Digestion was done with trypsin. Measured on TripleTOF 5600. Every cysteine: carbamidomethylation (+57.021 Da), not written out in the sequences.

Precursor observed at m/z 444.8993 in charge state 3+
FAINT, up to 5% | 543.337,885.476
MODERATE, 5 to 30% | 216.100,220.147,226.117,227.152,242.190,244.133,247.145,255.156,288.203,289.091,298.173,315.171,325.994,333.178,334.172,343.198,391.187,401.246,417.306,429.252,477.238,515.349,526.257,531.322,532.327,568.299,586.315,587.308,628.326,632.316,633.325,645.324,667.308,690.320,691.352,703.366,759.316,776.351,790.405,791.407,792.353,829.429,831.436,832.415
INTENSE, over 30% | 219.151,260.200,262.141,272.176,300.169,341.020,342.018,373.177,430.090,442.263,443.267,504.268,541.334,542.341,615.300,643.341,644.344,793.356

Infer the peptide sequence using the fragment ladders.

Since the precursor at m/z 444.8993 has charge 3+, its neutral mass is 1331.676 Da.

Start at 19.018 (water plus a proton) and follow the y series from the C-terminus:
y2 262.141: +243.123 = a gap that fits D + K, or R + S (order open)
y3 391.187: +129.046 = E
y4 504.268: +113.081 = L/I
y5 632.316: +128.048 = Q
y6 792.353: +160.037 = C(+57.02)
Delta mass, final y ion to intact peptide (MH+): 540.33 = an unread stretch

From a start of one proton (1.007), the b ions read from the N-terminal end:
b2 244.133: +243.126 = a gap that fits D + K, or R + S (order open)
b3 343.198: +99.065 = V
b4 442.263: +99.065 = V
b5 541.334: +99.071 = V
b7 829.429: +288.095 = a gap that fits C(+57.02) + Q (order open)

Together the steps give <243.126>VVVCQLE<243.123>, with each open stretch written as its mass. Leu and Ile weigh the same, so both are written L.

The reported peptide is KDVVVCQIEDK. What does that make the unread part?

KD weighs 243.122, for the gap of 243.126.
DK weighs 243.122, for the gap of 243.123.
Peptide mass: 1331.676 Da (calculated).

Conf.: 99%
Assignments:
* 262.14 = y2
* 391.19 = y3
* 504.27 = y4
* 632.32 = y5
* 792.35 = y6
* 244.13 = b2
* 343.20 = b3
* 442.26 = b4
* 541.33 = b5
* 829.43 = b7
* 373.18 = y3-H2O
* 615.30 = y5-NH3
* 226.12 = b2-H2O